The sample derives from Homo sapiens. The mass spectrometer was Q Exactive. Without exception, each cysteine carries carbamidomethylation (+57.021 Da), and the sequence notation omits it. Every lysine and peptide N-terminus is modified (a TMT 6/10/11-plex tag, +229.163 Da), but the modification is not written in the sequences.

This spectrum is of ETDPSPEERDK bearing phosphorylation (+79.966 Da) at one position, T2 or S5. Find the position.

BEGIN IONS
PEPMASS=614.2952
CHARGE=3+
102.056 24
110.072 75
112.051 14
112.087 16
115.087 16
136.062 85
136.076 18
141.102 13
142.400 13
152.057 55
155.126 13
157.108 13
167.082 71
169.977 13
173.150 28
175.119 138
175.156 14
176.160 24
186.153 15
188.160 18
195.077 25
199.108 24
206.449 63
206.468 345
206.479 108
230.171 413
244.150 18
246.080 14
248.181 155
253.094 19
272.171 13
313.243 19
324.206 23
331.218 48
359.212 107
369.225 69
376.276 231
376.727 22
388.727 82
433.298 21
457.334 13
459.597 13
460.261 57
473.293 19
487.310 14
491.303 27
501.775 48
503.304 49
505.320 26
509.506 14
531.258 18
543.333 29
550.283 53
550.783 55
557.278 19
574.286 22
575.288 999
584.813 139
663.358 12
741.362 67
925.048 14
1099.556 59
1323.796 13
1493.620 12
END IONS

Position of the modification: S5. Written out: ETDPS(+79.97)PEERDK. Ion evidence (b2 at 460.261 and b3 at 575.288) fits S5, not T2.

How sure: confident, 99%
Ions assigned: 102.056 imm E | 112.087 imm R-NH3 | 230.171 tag ion | 324.206 y3++ | 331.218 a1 | 359.212 b1 | 376.276 y1 | 388.727 y4++ | 460.261 b2 | 473.293 y2-H2O | 491.303 y2 | 501.775 y6++ | 557.278 b3-H2O | 575.288 b3 | 584.813 y8-H3PO4++ | 741.362 b5-H3PO4